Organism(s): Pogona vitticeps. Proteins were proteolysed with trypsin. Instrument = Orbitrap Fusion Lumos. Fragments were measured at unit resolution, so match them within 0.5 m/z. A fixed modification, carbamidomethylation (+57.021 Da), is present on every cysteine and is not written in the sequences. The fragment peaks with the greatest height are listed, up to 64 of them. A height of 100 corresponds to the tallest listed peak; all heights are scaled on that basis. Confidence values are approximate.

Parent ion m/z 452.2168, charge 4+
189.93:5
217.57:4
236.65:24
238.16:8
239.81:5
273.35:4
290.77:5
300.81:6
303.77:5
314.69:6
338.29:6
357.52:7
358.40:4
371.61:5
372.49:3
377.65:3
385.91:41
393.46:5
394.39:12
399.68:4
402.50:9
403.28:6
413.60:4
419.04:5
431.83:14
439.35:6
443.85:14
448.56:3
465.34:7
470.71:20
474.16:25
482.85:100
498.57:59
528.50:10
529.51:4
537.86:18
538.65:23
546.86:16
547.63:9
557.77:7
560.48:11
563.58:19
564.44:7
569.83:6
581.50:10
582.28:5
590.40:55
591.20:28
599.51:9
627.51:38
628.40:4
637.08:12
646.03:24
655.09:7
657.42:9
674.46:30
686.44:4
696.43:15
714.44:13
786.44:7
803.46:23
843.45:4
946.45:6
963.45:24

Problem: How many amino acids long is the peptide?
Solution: It contains 14 residues.

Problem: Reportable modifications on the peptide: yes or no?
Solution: No, nothing to report.

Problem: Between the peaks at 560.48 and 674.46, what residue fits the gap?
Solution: The gap is 113.98, which matches asparagine (N), residue mass 114.04.

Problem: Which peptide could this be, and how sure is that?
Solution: VRELESECENEQKR (confidence 99%)

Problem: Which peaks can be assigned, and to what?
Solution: 498.57: b4 | 590.40: y9^2 | 627.51: b5 | 674.46: y5 | 963.45: y7 | 646.03: y10-18^2 | 803.46: y6 | 537.86: y8-18^2 | 546.86: y8^2 | 696.43: b6-18 | 714.44: b6 | 560.48: y4 | 581.50: y9-18^2 | 599.51: a5 | 402.50: y6^2 | 657.42: y5-17 | 655.09: y10^2 | 786.44: y6-17 | 843.45: b7 | 628.40: b5+i

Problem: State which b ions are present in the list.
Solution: b4, b5, b6 and b7.

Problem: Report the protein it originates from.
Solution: Myosin-4-like (LOC110075059, A0ABM5FM93), residues 1822 to 1835; number of other genes with the same peptide: 1.

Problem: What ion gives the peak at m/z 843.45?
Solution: mz=843.45; ion=b7; description=the first 7 residues (VRELESE), charge 1+